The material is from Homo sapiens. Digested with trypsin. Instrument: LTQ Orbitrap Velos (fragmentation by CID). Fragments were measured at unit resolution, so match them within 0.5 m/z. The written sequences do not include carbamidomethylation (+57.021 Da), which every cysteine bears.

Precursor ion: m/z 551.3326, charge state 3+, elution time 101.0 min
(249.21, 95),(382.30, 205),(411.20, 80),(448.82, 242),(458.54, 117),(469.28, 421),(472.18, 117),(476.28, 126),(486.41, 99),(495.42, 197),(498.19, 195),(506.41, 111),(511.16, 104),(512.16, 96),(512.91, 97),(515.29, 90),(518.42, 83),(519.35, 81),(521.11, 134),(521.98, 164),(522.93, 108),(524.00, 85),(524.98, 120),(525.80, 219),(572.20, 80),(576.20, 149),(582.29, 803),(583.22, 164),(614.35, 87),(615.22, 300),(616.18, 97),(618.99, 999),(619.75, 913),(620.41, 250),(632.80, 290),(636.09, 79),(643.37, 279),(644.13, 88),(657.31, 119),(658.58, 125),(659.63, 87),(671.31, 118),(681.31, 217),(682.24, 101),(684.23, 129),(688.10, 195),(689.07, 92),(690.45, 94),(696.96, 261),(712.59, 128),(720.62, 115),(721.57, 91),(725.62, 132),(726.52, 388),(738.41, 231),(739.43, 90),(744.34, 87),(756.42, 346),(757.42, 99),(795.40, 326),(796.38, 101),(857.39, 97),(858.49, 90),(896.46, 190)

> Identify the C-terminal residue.
K, that is, lysine.

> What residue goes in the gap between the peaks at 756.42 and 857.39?
The spacing comes out at 100.97. That corresponds to threonine (T), residue mass 101.05.

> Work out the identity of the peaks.
| m/z | ion |
|---|---|
| 382.30 | y4 |
| 469.28 | y5 |
| 582.29 | y6 |
| 681.31 | y7 |
| 795.40 | y9 |
| 896.46 | y10 |
| 498.19 | y11 2+ |
| 657.31 | b5 |
| 756.42 | b6 |
| 857.39 | b7 |
| 486.41 | b9 2+ |
| 636.09 | b12 2+ |
| 448.82 | y10 2+ or b8-H2O 2+ |
| 738.41 | y8 or b6-H2O |
| 583.22 | y6 13C |
| 682.24 | y7 13C |
| 757.42 | b6 13C |
| 796.38 | y9 13C |

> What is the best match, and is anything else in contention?
MK[Label:13C(6)15N(2)]YILVTGGVISGIGK[Label:13C(6)15N(2)]
Estimated confidence: confident

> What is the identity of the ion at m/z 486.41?
You are looking at b9 2+ at m/z 486.41, which corresponds to the first 9 residues (MKYILVTGG), charge 2+.